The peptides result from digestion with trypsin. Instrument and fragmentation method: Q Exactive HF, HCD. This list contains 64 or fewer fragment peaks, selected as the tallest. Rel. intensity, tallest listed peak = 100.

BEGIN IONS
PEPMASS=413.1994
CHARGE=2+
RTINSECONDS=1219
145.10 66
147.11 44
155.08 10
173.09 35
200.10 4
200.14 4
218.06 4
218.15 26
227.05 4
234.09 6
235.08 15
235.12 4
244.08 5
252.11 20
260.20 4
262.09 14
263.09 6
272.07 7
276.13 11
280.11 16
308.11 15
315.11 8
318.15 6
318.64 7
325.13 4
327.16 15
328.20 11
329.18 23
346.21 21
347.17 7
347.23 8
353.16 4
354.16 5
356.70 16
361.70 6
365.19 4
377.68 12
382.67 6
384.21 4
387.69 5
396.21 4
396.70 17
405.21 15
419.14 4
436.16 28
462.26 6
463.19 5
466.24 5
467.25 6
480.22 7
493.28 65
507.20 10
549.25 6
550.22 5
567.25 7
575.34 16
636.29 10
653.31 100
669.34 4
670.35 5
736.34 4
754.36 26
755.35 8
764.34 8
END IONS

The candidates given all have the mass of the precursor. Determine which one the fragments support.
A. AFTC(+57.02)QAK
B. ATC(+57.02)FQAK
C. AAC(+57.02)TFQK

Answer: B
b and y ions with a match: 5 for A, 9 for B and 3 for C.

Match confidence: secure, 99%
Annotation: 653.31 -> y5, 145.10 -> a2, 493.28 -> y4, 147.11 -> y1, 173.09 -> b2, 436.16 -> int(C(+57.02)FQ), 218.15 -> y2, 754.36 -> y6, 329.18 -> y3-NH3, 346.21 -> y3, 280.11 -> int(C(+57.02)F-CO), 327.16 -> y5^2, 308.11 -> int(C(+57.02)F), 262.09 -> int(TC(+57.02)), 377.68 -> y6^2, 328.20 -> y3-H2O, 276.13 -> int(FQ), 507.20 -> int(C(+57.02)FQA), 636.29 -> y5-NH3, 155.08 -> b2-H2O, 315.11 -> b3-H2O, 318.64 -> y5-NH3^2, 234.09 -> int(TC(+57.02)-CO), 244.08 -> int(TC(+57.02)-H2O), 200.14 -> y2-H2O, 736.34 -> y6-H2O, 200.10 -> int(QA)